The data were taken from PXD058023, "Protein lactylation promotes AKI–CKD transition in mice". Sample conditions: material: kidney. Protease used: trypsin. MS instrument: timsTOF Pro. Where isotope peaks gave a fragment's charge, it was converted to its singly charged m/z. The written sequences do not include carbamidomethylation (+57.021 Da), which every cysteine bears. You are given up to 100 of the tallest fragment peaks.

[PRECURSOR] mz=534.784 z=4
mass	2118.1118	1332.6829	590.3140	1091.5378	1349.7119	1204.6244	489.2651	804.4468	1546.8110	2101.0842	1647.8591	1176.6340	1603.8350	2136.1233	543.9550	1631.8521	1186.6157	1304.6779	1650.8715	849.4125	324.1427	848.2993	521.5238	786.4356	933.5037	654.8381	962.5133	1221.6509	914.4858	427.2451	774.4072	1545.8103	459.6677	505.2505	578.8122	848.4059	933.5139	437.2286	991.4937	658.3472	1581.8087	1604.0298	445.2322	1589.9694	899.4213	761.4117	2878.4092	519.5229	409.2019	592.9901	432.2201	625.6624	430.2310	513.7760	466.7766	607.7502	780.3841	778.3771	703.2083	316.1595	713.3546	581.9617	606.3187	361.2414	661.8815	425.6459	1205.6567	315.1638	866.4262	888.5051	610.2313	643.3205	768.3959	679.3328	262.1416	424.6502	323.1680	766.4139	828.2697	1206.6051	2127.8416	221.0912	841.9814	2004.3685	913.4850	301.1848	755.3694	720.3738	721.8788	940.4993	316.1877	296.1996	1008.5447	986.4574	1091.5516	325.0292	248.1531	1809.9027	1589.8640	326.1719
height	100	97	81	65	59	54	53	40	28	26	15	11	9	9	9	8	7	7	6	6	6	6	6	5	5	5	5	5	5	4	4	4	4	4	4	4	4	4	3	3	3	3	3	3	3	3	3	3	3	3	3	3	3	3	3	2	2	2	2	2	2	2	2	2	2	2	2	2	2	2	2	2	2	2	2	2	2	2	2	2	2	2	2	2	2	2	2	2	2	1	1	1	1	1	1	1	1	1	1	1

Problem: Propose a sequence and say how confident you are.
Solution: HWLFGHALEIQK(+86.04)TGGLDK, probability 90%

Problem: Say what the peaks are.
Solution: {"b(11)": 1332.6829, "y(6)": 590.3140, "b(9)": 1091.5378, "b(10)": 1204.6244, "y(5)": 489.2651, "y(7)": 804.4468, "b(12)": 1546.8110, "b(13)": 1647.8591, "a(10)": 1176.6340, "precursor": 2136.1233, "b(10)-H2O": 1186.6157, "b(7)": 849.4125, "b(2)": 324.1427, "y(7)-H2O": 786.4356, "y(8)-H2O": 914.4858, "y(10)-H2O^2+": 578.8122, "b(3)": 437.2286, "b(16)^3+": 625.6624, "internal K(+86.04)TGG": 430.2310, "b(6)": 778.3771, "y(2)": 262.1416, "internal K(+86.04)T": 316.1877}